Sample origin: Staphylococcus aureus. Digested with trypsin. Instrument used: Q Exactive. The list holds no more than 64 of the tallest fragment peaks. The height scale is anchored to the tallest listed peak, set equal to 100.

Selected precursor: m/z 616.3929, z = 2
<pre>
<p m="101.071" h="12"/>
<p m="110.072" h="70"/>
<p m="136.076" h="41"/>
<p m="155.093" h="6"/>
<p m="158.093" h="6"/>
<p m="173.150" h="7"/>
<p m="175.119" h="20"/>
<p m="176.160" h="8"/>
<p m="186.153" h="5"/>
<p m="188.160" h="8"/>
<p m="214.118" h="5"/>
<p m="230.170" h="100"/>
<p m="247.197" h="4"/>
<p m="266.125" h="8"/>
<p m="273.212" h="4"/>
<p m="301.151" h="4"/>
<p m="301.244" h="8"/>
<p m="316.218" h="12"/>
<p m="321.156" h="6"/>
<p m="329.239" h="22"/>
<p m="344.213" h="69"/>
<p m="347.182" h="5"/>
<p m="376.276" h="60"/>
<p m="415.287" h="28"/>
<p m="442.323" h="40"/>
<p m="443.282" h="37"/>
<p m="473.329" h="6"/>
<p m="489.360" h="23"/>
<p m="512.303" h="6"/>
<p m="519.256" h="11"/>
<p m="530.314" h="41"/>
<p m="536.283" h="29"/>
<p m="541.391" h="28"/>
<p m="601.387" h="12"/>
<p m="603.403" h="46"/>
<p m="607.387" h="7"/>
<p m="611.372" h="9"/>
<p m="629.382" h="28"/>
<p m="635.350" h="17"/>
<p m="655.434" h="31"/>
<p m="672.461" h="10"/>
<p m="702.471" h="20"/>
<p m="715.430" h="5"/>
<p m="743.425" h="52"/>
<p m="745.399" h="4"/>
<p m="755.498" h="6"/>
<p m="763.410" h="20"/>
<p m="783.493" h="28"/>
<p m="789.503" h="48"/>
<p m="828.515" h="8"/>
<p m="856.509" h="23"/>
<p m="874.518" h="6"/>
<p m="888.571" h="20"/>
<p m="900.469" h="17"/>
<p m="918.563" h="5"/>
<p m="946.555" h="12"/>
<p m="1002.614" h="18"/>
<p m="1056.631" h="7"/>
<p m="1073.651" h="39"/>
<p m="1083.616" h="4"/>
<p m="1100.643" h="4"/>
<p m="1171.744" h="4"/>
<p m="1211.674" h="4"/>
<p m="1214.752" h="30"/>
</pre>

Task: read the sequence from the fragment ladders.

In neutral form, the 2+ precursor at m/z 616.3929 has a mass of 1230.771 Da.

y series, reading in from the C-terminus, initial value water plus a proton (19.018):
y1 376.276: +357.258 = K(+229.16)
y2 489.360: +113.084 = L/I
y3 603.403: +114.043 = N
y4 702.471: +99.068 = V
y5 789.503: +87.032 = S
y6 888.571: +99.068 = V
Remaining mass between the last y ion and MH+: 343.21 = N with the terminal +229.16

b ladder (N-terminus first), start = proton (1.007):
b1 344.213: +343.206 = N with the terminal +229.16
b2 443.282: +99.069 = V
b3 530.314: +87.032 = S
b4 629.382: +99.068 = V
b5 743.425: +114.043 = N
b6 856.509: +113.084 = L/I
Delta (MH+ - H2O - last b): 357.26 = K(+229.16)

The spectrum is assigned to [TMT6plex]-NVSVNIK[TMT6plex], calculated mass 1230.770 Da. The ladders do not distinguish L from I.

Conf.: 99%
Marked peaks: internal-VN = 214.118, tag ion = 230.170, internal-SVN = 301.151, a1 = 316.218, b1 = 344.213, y1 = 376.276, a2 = 415.287, b2 = 443.282, y2 = 489.360, b3-H2O = 512.303, b3 = 530.314, a4 = 601.387, y3 = 603.403, precursor-H2O^2 = 607.387, b4-H2O = 611.372, b4 = 629.382, y4 = 702.471, a5 = 715.430, b5 = 743.425, y5 = 789.503, a6 = 828.515, b6 = 856.509, y6 = 888.571